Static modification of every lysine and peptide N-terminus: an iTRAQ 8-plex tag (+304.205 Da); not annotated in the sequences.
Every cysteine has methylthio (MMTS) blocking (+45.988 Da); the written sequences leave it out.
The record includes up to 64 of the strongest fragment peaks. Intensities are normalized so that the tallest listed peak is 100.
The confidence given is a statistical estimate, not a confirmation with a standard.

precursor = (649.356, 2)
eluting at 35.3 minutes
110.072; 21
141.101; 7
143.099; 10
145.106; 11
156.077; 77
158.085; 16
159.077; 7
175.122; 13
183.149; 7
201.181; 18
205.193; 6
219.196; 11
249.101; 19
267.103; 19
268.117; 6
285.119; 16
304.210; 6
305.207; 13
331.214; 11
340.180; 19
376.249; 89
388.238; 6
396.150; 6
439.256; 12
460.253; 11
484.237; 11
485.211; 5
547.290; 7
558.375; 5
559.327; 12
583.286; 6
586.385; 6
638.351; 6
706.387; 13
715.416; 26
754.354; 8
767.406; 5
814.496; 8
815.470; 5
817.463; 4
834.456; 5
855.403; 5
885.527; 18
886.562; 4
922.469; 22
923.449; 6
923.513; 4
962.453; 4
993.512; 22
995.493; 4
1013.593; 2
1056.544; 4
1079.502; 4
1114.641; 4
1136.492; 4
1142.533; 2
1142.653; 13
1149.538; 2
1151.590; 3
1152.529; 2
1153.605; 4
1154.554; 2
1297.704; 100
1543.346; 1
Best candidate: APLEVAQEH
P(correct): 0.99
Other candidates: none found
PTMs: only the fixed ones
Matched intensity: 48%
Backbone bonds with an ion: 7 of 8
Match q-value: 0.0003
From protein: Pyridoxal phosphate homeostasis protein (PLPBP, O94903)
Protein positions: 267-275
Precursor neutral mass: 1296.697 Da
Peak identities: {"110.072": "immonium H", "156.077": "y1", "285.119": "y2", "376.249": "b1", "396.150": "y3-NH3", "439.256": "int(PLEV)", "583.286": "y5", "586.385": "b3", "638.351": "int(PLEVAQ)", "814.496": "b5", "885.527": "b6", "922.469": "y8", "1013.593": "b7", "1297.704": "precursor"}

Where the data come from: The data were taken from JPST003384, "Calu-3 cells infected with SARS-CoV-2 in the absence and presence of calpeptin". This sample is of Homo sapiens origin. Experimental condition: strain: Calu-3; material: cells. Protease: trypsin. The instrument was TripleTOF 5600.